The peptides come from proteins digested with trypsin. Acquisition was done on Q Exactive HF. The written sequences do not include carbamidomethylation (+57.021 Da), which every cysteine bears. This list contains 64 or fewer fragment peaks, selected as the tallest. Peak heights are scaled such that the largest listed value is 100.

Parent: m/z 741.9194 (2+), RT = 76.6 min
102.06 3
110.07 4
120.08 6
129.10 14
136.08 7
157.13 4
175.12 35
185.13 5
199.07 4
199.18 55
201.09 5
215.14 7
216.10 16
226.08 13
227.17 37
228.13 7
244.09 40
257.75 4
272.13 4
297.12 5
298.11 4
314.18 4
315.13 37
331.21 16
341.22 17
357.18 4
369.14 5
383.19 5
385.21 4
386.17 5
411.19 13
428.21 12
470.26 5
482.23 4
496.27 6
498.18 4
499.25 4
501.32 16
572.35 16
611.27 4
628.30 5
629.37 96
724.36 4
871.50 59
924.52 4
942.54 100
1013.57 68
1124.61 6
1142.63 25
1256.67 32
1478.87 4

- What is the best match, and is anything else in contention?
  LLNEAAEIGAAVGVR
Reliability: 0.99

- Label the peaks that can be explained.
  175.12 y1, 331.21 y3, 501.32 y5, 572.35 y6, 629.37 y7, 871.50 y9, 942.54 y10, 1013.57 y11, 1256.67 y13, 227.17 b2, 341.22 b3, 470.26 b4, 924.52 y10-H2O, 1124.61 y12-H2O, 724.36 b7-NH3, 199.18 a2, 201.09 internal EA, 216.10 internal NE-CO, 226.08 internal NE-H2O, 228.13 internal LN, 244.09 internal NE, 272.13 internal EAA, 297.12 internal NEA-H2O, 315.13 internal NEA, 357.18 internal LNE, 385.21 internal AAEI, 386.17 internal NEAA, 428.21 internal LNEA, 102.06 imm E

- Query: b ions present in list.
  b2, b3 and b4.

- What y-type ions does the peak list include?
  y1, y3, y5, y6, y7, y9, y10, y11 and y13.

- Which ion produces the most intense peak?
  The peak at m/z 942.54 comes from y10, that is, the last 10 residues (AEIGAAVGVR), charge 1+.

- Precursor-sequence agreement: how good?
  The theoretical m/z is 741.9174, which gives an error of +2.7 ppm.